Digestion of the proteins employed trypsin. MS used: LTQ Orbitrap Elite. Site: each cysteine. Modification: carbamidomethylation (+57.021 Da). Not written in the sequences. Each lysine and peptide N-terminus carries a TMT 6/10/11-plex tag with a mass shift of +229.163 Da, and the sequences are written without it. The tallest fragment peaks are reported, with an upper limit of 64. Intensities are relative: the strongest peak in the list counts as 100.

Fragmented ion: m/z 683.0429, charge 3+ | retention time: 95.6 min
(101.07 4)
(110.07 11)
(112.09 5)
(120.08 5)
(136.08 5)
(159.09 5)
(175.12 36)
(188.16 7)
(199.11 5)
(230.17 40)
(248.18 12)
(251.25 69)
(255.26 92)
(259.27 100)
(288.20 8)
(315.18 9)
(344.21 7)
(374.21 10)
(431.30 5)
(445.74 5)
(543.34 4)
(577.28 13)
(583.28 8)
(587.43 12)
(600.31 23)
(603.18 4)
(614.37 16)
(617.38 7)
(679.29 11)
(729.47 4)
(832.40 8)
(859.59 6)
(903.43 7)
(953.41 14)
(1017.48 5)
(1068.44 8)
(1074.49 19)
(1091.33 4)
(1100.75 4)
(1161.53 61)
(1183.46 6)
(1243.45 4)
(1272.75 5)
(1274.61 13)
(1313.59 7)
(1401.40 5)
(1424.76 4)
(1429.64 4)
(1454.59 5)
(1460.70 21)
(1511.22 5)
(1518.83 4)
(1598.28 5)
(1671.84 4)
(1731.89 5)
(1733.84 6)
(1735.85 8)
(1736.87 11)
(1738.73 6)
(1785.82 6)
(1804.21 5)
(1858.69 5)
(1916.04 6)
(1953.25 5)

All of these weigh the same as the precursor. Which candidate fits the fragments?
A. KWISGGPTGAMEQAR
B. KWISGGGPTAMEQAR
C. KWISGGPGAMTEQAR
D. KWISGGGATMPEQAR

D (KWISGGGATMPEQAR). Matched b and y fragment ions: 8 for A, 9 for B, 8 for C and 11 for D.

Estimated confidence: confident
Identified fragments: 1161.53: y12, 230.17: intact tag, 175.12: y1, 600.31: y5, 1460.70: y14, 1074.49: y11, 1274.61: y13, 587.43: b1, 374.21: y3, 832.40: y7, 583.28: y5-NH3, 903.43: y8, 159.09: W immonium, 1017.48: y10, 112.09: R-NH3 immonium, 101.07: Q immonium